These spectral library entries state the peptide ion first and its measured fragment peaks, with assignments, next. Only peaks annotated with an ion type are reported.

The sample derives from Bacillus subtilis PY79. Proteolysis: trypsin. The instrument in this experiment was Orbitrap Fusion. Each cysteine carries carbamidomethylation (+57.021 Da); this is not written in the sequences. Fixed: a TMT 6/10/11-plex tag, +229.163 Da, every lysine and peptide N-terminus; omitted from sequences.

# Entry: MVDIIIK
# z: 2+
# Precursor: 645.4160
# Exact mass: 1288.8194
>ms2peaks
230.171 72 [whole tag]
328.187 2 [int VDI]
333.217 10 [a1]
361.212 22 [b1]
376.277 43 [y1]
432.286 6 [a2]
460.280 9 [b2]
489.361 27 [y2]
575.308 63 [b3]
602.446 18 [y3]
660.399 5 [a4]
688.392 32 [b4]
715.530 19 [y4]
773.480 3 [a5]
801.476 29 [b5]
830.556 11 [y5]
914.560 13 [b6]
929.626 12 [y6]
1289.832 100 [parent]
Certainty: very high

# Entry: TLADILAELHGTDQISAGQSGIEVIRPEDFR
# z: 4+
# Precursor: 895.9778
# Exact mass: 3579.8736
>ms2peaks
101.071 3 [immonium Q]
102.055 3 [immonium E]
110.072 36 [immonium H]
120.081 19 [immonium F]
157.108 2 [y1-H2O]
167.093 2 [int HG-CO]
175.119 15 [y1]
185.129 2 [int LA]
195.088 9 [int HG]
201.088 3 [int AE]
201.124 3 [int IS]
227.103 3 [int PE]
229.119 2 [int DI]
230.171 33 [whole tag]
244.093 5 [int DQ]
251.151 4 [int LH]
300.156 3 [int LAD]
305.162 6 [y2-NH3]
322.188 100 [y2]
331.219 9 [b1]
411.163 5 [int HGTD]
437.215 3 [y3]
444.303 6 [b2]
451.232 3 [int AELH]
515.339 4 [b3]
630.368 64 [b4]
663.312 10 [y5]
743.453 66 [b5]
801.920 2 [y14²⁺]
856.537 46 [b6]
915.473 3 [y7-NH3]
927.574 33 [b7]
1014.541 3 [y8-NH3]
1028.620 4 [a8]
1056.617 52 [b8]
1143.584 4 [y9-NH3]
1169.701 18 [b9]
1306.760 5 [b10]
1313.682 2 [y11-NH3]
1363.780 8 [b11]
1561.851 3 [b13-H2O]
1579.859 12 [b13]
1673.866 6 [y15]
1690.903 4 [b14-NH3]
1707.917 11 [b14]
1760.904 14 [y16]
1793.016 2 [a15]
1821.002 5 [b15]
1873.983 13 [y17]
1985.019 15 [y18-NH3]
2002.039 23 [y18]
2117.068 10 [y19]
2218.115 10 [y20]
2258.124 10 [y21-NH3]
2275.135 44 [y21]
2412.192 13 [y22]
2525.270 5 [y23]
Certainty: very high

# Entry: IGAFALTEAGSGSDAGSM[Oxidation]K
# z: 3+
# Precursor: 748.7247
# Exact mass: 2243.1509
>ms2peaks
102.055 4 [immonium E]
120.081 9 [immonium F]
230.170 72 [whole tag]
315.259 6 [a1]
343.255 6 [b1]
376.277 39 [y1]
400.276 5 [b2]
459.314 13 [y2-CH4SO]
471.314 19 [b3]
523.312 7 [y2]
546.346 12 [y3-CH4SO]
590.389 7 [a4]
603.368 27 [y4-CH4SO]
610.344 6 [y3]
618.383 52 [b4]
661.425 7 [a5]
667.367 16 [y4]
674.405 19 [y5-CH4SO]
689.421 100 [b5]
774.510 5 [a6]
789.432 12 [y6-CH4SO]
802.505 39 [b6]
876.467 8 [y7-CH4SO]
885.542 33 [b7-H2O]
903.552 20 [b7]
933.487 9 [y8-CH4SO]
1014.587 13 [b8-H2O]
1020.521 4 [y9-CH4SO]
1032.586 10 [b8]
1077.542 10 [y10-CH4SO]
1103.632 7 [b9]
Certainty: very high